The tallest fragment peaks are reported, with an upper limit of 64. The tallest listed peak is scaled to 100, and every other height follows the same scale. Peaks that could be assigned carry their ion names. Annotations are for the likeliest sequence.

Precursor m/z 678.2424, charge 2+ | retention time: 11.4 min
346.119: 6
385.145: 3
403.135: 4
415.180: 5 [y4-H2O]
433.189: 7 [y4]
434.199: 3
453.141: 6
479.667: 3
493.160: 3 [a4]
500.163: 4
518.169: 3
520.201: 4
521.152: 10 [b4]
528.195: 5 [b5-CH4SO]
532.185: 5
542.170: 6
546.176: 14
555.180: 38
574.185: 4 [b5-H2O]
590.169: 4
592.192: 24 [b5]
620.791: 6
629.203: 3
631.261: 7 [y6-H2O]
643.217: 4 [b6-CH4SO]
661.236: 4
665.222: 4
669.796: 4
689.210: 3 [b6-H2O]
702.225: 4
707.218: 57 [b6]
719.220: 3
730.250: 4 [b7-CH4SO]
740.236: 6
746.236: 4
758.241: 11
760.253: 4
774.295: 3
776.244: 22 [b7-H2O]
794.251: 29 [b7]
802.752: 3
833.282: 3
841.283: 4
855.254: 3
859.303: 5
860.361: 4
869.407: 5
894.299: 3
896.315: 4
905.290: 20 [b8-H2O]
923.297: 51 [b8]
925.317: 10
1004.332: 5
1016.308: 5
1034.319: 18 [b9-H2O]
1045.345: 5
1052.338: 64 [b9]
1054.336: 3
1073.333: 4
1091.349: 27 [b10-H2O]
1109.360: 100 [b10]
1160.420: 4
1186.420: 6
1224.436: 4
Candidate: M(ox)EDEADSEEGLD - 0.99
Modifications: oxidation on M1
Formula: C51H78N12O29S
Calculated mass: 1354.4718 Da
Bonds covered: 7 of 11
Precursor neutral mass: 1354.470 Da
Termini: one end was not made by the enzyme

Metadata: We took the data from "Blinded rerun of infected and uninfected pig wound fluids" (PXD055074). The biological material was derived from Sus scrofa domesticus. The sample: material: wound fluid from dressing; time: 24 hours post infection (day 1); extract: endogenous peptides (30 kDa filtrate). Cleavage enzyme: trypsin. Instrument for these spectra: timsTOF HT.